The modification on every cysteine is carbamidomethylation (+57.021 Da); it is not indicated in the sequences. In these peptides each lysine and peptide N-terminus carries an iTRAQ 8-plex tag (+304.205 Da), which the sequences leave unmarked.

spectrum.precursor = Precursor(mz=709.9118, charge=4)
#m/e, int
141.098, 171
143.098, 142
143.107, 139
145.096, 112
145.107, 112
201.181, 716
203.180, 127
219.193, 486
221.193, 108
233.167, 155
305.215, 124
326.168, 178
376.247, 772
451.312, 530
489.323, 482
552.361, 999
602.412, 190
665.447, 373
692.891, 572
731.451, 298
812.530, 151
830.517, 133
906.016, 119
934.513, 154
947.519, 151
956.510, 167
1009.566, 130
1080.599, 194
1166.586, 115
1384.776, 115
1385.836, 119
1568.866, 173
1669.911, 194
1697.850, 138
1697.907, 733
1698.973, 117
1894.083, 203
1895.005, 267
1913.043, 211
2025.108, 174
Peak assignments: y1 +K 451.312; y2 +T 552.361; y3 +L 665.447; y4 +F 812.530; b1 +A 376.247; b2 +I 489.323; b3 +L 602.412; b4 +E 731.451; b5 +V 830.517; b9 1384.776; b9 2+ 692.891; b11 +PS 1568.866; b12 +E 1697.907; b13 2+ +L 906.016; b14 2+ +T 956.510; b15 +L 2025.108; b14-NH3 1895.005; b14-H2O 2+ 947.519; a12 1669.911
Peptide: AILEVWRPDPSELTLFLTK
Probability correct: 99%
Other candidates: none found
Formula: C119[13C]14H214N30[15N]2O35; Error: -6.3 ppm; Backbone bonds with an ion: 14 of 18; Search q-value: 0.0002; Neutral mass: 2835.618 Da

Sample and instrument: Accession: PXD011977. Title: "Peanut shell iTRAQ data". Origin (species): Arachis hypogaea. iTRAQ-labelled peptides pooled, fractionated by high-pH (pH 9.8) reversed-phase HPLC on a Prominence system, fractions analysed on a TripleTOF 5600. Recorded for this sample: run type: fraction series; material: shell; extract: high-pH reversed-phase peptide fraction; itraq channels: mixed treatment conditions. Digestion protease: trypsin. Which instrument? TripleTOF 5600.